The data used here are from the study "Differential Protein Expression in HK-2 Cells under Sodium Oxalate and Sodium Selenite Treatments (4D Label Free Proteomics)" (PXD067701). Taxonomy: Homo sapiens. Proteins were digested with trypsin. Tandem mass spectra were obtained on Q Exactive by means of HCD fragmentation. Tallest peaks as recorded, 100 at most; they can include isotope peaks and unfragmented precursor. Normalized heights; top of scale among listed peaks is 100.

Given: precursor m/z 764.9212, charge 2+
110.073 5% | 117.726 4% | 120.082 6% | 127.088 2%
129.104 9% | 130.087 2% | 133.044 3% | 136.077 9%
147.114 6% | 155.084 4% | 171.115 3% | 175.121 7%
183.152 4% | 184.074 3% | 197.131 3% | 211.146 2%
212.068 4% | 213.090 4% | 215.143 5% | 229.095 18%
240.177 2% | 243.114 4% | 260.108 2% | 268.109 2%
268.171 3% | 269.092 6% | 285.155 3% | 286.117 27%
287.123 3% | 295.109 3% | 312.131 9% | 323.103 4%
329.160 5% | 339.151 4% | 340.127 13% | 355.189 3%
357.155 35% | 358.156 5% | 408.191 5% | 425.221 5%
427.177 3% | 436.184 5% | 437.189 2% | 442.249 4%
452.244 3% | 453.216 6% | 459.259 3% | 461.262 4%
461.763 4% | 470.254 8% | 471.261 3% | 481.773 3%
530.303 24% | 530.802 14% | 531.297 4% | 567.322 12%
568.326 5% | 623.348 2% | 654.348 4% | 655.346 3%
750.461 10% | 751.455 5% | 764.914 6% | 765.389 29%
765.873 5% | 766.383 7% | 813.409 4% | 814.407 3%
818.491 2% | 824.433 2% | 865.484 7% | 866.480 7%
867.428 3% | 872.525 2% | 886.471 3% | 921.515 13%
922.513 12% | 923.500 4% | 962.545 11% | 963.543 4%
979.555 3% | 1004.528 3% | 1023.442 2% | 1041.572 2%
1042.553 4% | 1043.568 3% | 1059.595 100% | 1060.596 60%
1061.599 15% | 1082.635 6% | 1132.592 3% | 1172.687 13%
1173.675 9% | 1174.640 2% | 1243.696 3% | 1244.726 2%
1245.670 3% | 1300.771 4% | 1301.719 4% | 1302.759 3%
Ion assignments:
imm(Y) 136.077
y1 175.121
int(LP-CO) 183.152
int(LP) 211.146
b2-NH3 212.068
int(PD) 213.090
b2 229.095
b3-H2O 268.109
b3-NH3 269.092
b3 286.117
b3 M+1 287.123
a4 329.160
b4-H2O 339.151
b4-NH3 340.127
b4 357.155
b4 M+1 358.156
b5-NH3 453.216
y8^2 481.773
y9^2 530.303
y9^2 M+1 530.802
y6 750.461
precursor^2 764.914
y7 865.484
y7 M+1 866.480
y8 962.545
y8 M+1 963.543
y9-H2O 1041.572
y9-NH3 1042.553
y9 1059.595
y9 M+1 1060.596
y9 M+2 1061.599
y10 1172.687
First choice: NNGALPPDLSYIVR
P(correct): 99%
PTMs: none; Molecular formula: C68H109N19O21; Error: +15.2 ppm; Explained intensity: 58%; Bond coverage: 8 of 13; Source protein: Cytochrome c1, heme protein, mitochondrial (CYC1, P08574); Organism: Homo sapiens; Observed mass: 1527.828 Da; Cleavage: one end was not made by the enzyme; Order taken from the database: L9-V13